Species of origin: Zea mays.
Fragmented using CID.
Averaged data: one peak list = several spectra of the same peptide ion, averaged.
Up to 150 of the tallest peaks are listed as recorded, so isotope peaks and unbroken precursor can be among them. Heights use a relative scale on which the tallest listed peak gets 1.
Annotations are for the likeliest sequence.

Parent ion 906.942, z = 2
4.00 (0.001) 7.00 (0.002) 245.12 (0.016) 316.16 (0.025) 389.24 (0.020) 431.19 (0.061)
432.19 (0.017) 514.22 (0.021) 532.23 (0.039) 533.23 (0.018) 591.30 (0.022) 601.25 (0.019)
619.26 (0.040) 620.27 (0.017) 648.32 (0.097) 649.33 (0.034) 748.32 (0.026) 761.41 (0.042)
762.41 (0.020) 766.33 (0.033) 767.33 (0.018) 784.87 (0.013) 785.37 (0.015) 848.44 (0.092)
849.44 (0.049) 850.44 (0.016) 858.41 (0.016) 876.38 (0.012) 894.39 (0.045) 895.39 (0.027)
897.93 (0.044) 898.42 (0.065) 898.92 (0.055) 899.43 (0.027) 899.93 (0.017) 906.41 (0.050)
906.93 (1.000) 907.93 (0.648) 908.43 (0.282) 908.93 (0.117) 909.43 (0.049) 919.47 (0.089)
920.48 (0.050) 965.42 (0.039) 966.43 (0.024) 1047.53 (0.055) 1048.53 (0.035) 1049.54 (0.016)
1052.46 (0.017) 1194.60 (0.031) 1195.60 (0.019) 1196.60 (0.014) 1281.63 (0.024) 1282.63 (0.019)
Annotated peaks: 389.24 y3, 591.30 y5, 648.32 y6, 761.41 y7, 848.44 y8, 919.47 y9, 1047.53 y10, 1194.60 y11, 1281.63 y12, 784.87 y15++, 858.41 y16++, 245.12 b2, 316.16 b3, 431.19 b4, 532.23 b5, 619.26 b6, 766.33 b7, 894.39 b8, 965.42 b9, 1052.46 b10, 514.22 b5-H2O, 601.25 b6-H2O, 748.32 b7-H2O, 876.38 b8-H2O, 897.93 precursor-H2O++, 898.42 precursor-NH3++, 906.93 precursor++, 432.19 b4 iso1, 533.23 b5 iso1, 620.27 b6 iso1, 649.33 y6 iso1, 762.41 y7 iso1, 767.33 b7 iso1, 785.37 y15++ iso1, 849.44 y8 iso1, 850.44 y8 iso2, 895.39 b8 iso1, 898.92 precursor-NH3++ iso1, 899.43 precursor-NH3++ iso2, 899.93 precursor-NH3++ iso3, 920.48 y9 iso1, 966.43 b9 iso1, 1048.53 y10 iso1, 1049.54 y10 iso2, 1195.60 y11 iso1, 1196.60 y11 iso2, 1282.63 y12 iso1
Candidate: PFADTSFQASLGSDTLR (secure)
Modified residues: none
Monoisotopic mass: 1811.8690 Da
Residues whose order the peaks leave open: S13-D14, T15-R17